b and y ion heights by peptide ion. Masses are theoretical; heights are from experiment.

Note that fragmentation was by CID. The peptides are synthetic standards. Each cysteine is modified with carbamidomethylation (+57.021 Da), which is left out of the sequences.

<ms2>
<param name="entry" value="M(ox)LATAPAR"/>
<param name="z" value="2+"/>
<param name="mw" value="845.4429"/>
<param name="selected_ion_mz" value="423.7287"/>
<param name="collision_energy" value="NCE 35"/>
<mz>261.127 332.164 343.209 414.246 433.212 504.249 515.294 586.331 699.415</mz>
<relInt>5000 4199 1899 10000 600 600 7900 7798 200</relInt>
<label>"b2" "b3" "y3" "y4" "b4" "b5" "y5" "y6" "y7"</label>
</ms2>

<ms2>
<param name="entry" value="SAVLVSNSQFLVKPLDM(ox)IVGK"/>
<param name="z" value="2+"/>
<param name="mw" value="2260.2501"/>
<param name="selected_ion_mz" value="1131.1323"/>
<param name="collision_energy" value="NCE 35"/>
<mz>371.229 470.297 557.329 563.322 678.349 758.404 852.971 886.463 888.486 896.487 946.021 980.035 1002.564 1016.581 1029.569 1033.531 1052.098 1058.080 1087.616 1115.649 1146.615 1228.733 1245.684 1373.779 1375.802 1503.860 1590.892 1698.943 1704.935 1791.967 1959.062</mz>
<relInt>800 800 400 2000 800 800 400 800 7598 1600 800 400 2000 10000 800 2400 1600 800 1600 2800 2000 6001 3201 1200 2000 800 800 2800 400 1600 400</relInt>
<label>"b4" "b5" "b6" "y5" "y6" "b8" "y15^2" "b9" "y8" "y16^2" "y17^2" "b18^2" "y18^2" "y9" "b19^2" "b10" "y19^2" "b20^2" "y20^2" "y10" "b11" "y11" "b12" "b13" "y12" "y13" "y14" "b16" "y15" "y16" "b18"</label>
</ms2>

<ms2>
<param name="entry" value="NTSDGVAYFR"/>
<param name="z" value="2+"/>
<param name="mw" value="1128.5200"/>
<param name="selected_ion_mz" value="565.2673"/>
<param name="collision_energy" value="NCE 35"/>
<mz>216.098 322.187 418.157 457.722 485.251 508.246 556.288 574.247 645.284 655.356 712.378 808.347 827.405 914.437 955.416</mz>
<relInt>800 700 300 100 1000 300 10000 200 200 200 900 200 1000 3101 100</relInt>
<label>"b2" "y2" "b4" "y8^2" "y3" "y9^2" "y4" "b6" "b7" "y5" "y6" "b8" "y7" "y8" "b9"</label>
</ms2>

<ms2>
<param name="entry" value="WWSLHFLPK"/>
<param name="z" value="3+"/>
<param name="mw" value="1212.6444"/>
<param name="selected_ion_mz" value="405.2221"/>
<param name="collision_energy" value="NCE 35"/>
<mz>147.113 244.166 252.663 321.192 355.674 357.250 373.166 377.734 421.250 429.208 485.750 504.318 514.290 534.277 641.377 970.493</mz>
<relInt>300 1100 200 900 3601 900 800 600 4800 100 200 2000 4700 10000 300 100</relInt>
<label>"y1" "y2" "y4^2" "y5^2" "b5^2" "y3" "b2" "y6^2" "y7^2" "b6^2" "b7^2" "y4" "y8^2" "b8^2" "y5" "b7"</label>
</ms2>

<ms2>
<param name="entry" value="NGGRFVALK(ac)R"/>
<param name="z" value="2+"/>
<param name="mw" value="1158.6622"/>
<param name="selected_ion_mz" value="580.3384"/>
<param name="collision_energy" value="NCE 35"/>
<mz>172.072 175.119 229.093 316.169 345.224 351.688 385.194 388.245 408.230 458.309 466.295 493.283 494.806 523.317 529.346 532.263 628.414 631.331 702.368 775.482 815.452 931.584 985.558</mz>
<relInt>200 2700 800 500 2200 600 2700 400 800 2800 1801 1100 3899 1300 8901 1000 4399 3301 4500 10000 6299 400 8599</relInt>
<label>"b2" "y1" "b3" "b6^2" "y2" "b7^2" "b4" "y6^2" "b8^2" "y3" "y7^2" "b9^2" "y8^2" "y9^2" "y4" "b5" "y5" "b6" "b7" "y6" "b8" "y7" "b9"</label>
</ms2>

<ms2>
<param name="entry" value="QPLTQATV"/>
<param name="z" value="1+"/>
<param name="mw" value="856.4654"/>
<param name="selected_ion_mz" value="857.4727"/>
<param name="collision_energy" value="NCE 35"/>
<mz>339.203 418.230 440.250 519.277 568.309 632.361 639.346 729.414 740.394</mz>
<relInt>870 1305 3044 3479 3044 1305 9131 1305 10000</relInt>
<label>"b3" "y4" "b4" "y5" "b5" "y6" "b6" "y7" "b7"</label>
</ms2>